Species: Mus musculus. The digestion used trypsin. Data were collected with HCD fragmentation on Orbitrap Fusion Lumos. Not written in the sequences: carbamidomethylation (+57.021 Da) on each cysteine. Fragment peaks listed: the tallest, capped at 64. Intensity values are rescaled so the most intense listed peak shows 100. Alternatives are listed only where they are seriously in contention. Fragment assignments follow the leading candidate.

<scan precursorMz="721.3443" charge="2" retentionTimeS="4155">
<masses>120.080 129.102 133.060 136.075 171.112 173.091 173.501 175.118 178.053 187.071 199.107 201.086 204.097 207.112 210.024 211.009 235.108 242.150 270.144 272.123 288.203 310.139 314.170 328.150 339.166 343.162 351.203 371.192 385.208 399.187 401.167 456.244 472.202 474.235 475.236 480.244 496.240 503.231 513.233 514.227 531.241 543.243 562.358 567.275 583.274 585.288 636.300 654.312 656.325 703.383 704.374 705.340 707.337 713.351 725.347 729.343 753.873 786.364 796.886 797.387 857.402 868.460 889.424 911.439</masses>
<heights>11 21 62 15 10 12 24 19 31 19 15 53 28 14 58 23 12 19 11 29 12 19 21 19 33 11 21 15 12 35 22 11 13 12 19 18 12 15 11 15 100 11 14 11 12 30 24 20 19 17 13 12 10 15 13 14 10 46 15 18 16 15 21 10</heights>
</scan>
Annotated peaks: y1 (133.060), a2 (173.091), y2-NH3 (187.071), b2 (201.086), y2 (204.097), b3 (272.123), int PTE-H2O (310.139), int AEL (314.170), int PTE (328.150), int AELA (385.208), int PTEA (399.187), b4 (401.167), b5-H2O (496.240), y5-H2O (513.233), y5 (531.241), b6-H2O (567.275), b6 (585.288), b7 (656.325), b8 (713.351), y7 (729.343), y8 (786.364), y9 (857.402), b10 (911.439)
Likeliest peptide: AEAELAAGPTPTEAN (confident)
Modifications: none; Intensity explained: 47%; Backbone bonds with an ion: 9 of 14; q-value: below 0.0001; Taxon: Mus musculus; Residues the ladder does not order: A1-E2, L5-A6, P9-T10, P11-E13